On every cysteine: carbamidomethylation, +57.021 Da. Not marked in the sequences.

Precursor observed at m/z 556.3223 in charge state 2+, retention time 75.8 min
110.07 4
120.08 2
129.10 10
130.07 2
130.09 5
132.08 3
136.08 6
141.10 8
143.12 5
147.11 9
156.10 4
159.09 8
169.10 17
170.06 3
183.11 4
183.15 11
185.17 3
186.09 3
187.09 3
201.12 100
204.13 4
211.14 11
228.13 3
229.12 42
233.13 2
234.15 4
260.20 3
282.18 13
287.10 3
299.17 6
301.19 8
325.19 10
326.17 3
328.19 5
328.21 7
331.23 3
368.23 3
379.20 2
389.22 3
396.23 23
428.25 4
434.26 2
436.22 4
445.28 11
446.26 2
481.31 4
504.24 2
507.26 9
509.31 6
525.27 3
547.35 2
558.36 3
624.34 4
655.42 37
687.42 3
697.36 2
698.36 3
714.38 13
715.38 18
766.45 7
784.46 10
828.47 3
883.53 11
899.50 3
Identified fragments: 147.11: y1 +K; 260.20: y2 +I; 331.23: y3 +A; 445.28: y4 +N; 558.36: y5 +I; 655.42: y6 +P; 328.21: y6 2+; 784.46: y7 +E; 883.53: y8 +V; 229.12: b2 +DI; 328.19: b3 +V; 129.10: y1-H2O; 130.09: y1-NH3; 428.25: y4-NH3; 766.45: y7-H2O; 201.12: a2; 183.15: internal PI-CO; 186.09: internal NA; 211.14: internal PI; 228.13: internal IN; 299.17: internal INA; 325.19: internal PIN; 326.17: internal VEP; 396.23: internal PINA; 509.31: internal PINAI
Suggested sequence: DIVEPINAIK
Posterior probability: 99%
Mods: none | Chemical formula: C50H86N12O16 | Monoisotopic mass: 1110.6285 Da | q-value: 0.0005 | Protein: Pyruvate synthase (nifJ, D5RDA3) | Protein's organism: Fusobacterium nucleatum | Residues the ladder does not order: D1-I2

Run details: Sampled organism(s): Fusobacterium nucleatum subsp. nucleatum ATCC 23726. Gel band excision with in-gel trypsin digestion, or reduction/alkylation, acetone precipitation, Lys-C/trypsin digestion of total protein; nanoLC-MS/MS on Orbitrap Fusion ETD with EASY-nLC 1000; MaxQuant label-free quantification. The sample: strain: ATCC 23726; material: cells; genome: NZ_CP028109.1. Digest: trypsin. Acquisition: HCD on Orbitrap Fusion.